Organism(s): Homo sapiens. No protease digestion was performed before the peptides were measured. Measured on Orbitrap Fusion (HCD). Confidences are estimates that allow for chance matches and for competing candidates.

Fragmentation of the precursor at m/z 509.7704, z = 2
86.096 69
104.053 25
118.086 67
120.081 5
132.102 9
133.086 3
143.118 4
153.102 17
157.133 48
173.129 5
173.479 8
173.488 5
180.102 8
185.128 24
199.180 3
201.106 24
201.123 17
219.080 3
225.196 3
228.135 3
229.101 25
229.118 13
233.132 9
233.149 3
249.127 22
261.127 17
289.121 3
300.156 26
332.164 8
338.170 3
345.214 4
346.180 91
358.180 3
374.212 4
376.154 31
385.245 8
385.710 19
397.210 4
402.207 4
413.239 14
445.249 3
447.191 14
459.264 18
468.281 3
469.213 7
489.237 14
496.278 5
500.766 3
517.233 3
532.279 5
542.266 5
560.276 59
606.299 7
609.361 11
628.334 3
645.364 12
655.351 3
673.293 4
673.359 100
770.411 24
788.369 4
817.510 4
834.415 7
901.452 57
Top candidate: ALDIM[Oxidation]IPMV
Match probability: 99%
Chemical formula: C45H79N9O13S2 | Precursor mass error: +2.3 ppm | Share of listed intensity explained: 84% | Backbone bonds with an ion: 7 of 8 | From protein: Mitogen-activated protein kinase kinase kinase 5 (MAP3K5, Q99683) | Residues: 371-379 | Taxon: Homo sapiens | Neutral mass: 1017.526 Da | Stretches of unproven order: A1-L2
Peak identities:
immonium L/I 86.096
immonium M 104.053
y1 118.086
a2 157.133
b2 185.128
int. PM-CO 201.106
int. LD-CO 201.123
int. PM 229.101
int. LD 229.118
int. IM[Oxidation]-CO 233.132
y2 249.127
int. IM[Oxidation] 261.127
b3 300.156
y3 346.180
int. M[Oxidation]IP 358.180
int. IM[Oxidation]I 374.212
int. DIM[Oxidation] 376.154
a4 385.245
b4 413.239
y4 459.264
int. LDIM[Oxidation] 489.237
b5-CH4SO 496.278
p-H2O(2+) 500.766
a5 532.279
b5-H2O 542.266
b5 560.276
y5 606.299
b6-CH4SO 609.361
a6 645.364
b6-H2O 655.351
b6 673.359
b7 770.411
y7 834.415
b8 901.452